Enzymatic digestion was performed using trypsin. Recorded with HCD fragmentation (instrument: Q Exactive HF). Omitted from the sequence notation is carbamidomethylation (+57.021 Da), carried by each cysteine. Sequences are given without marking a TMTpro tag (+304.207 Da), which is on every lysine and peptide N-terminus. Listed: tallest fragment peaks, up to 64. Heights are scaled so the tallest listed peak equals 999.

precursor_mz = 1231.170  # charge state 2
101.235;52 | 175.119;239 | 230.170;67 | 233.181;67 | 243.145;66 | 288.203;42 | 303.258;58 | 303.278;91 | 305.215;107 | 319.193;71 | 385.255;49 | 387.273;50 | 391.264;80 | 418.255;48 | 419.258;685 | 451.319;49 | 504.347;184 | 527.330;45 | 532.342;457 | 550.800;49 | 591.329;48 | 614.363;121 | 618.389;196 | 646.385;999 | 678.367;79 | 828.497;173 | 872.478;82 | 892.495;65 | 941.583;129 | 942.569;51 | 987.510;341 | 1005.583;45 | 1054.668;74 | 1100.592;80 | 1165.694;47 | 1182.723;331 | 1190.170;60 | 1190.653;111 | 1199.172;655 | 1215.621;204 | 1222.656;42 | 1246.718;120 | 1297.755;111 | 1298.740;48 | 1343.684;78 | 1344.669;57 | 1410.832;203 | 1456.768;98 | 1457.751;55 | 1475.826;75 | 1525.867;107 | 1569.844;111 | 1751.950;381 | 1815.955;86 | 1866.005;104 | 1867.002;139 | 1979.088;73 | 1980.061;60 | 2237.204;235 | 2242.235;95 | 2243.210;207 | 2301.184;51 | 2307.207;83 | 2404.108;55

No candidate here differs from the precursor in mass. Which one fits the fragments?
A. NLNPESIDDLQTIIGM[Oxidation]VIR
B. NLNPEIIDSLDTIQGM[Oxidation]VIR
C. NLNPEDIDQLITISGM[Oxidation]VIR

Option: C; peptide: NLNPEDIDQLITISGM[Oxidation]VIR. Ion matches (b and y): 9 for A, 9 for B and 19 for C.

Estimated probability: 0.99
Fragment matches:
175.119: y1
288.203: y2
387.273: y3
591.329: y5
678.367: y6
892.495: y8
1005.583: y9
1246.718: y11
1815.955: y16
419.258: b1
532.342: b2
646.385: b3
872.478: b5
987.510: b6
1100.592: b7
1215.621: b8
1343.684: b9
1456.768: b10
1569.844: b11
527.330: y5-CH4SO
614.363: y6-CH4SO
828.497: y8-CH4SO
941.583: y9-CH4SO
1054.668: y10-CH4SO
1182.723: y11-CH4SO
1297.755: y12-CH4SO
1410.832: y13-CH4SO
1525.867: y14-CH4SO
1751.950: y16-CH4SO
1866.005: y17-CH4SO
1979.088: y18-CH4SO
391.264: a1
504.347: a2
618.389: a3
1199.172: parent-CH4SO++
1222.656: parent-NH3++
305.215: intact tag
1867.002: y17-CH4SO M+1